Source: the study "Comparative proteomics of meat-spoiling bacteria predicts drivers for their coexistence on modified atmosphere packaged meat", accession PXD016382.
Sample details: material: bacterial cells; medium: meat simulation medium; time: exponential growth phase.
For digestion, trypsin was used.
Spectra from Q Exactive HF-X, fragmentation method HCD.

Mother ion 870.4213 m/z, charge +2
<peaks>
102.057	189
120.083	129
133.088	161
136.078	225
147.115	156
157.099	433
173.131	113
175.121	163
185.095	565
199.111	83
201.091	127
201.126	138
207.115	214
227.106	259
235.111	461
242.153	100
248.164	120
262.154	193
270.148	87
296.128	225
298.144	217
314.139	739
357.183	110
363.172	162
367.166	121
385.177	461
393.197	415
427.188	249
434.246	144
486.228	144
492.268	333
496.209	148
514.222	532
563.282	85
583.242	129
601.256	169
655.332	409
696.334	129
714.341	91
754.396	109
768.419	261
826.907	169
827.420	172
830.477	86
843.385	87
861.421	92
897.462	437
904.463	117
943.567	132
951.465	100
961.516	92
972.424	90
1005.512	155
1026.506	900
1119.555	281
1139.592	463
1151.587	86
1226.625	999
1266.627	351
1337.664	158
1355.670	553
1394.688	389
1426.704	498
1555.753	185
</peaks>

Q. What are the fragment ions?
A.
1226.625  y10
1026.506  y8
314.139  b3
185.095  b2
1355.670  y11
514.222  b5
1426.704  y12
1139.592  y9
385.177  b4
897.462  y7
157.099  a2
393.197  y3
655.332  y5
492.268  y4
768.419  y6
227.106  internal-PE
427.188  internal-PEAE
136.078  immonium Y
296.128  b3-H2O
298.144  internal-PEA
262.154  y2
102.057  immonium E
1555.753  y13
826.907  y14++
601.256  b6
175.121  y1
1337.664  y11-H2O
496.209  b5-H2O
486.228  a5
201.126  internal-SL
583.242  b6-H2O
696.334  b7-H2O
201.091  internal-EA
367.166  b4-H2O
173.131  internal-SL-CO
357.183  a4
861.421  prec-H2O++
714.341  b7
972.424  b9
843.385  b8
199.111  internal-PE-CO

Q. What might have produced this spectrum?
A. SPEAESLEELYVMSR, almost certain, 99%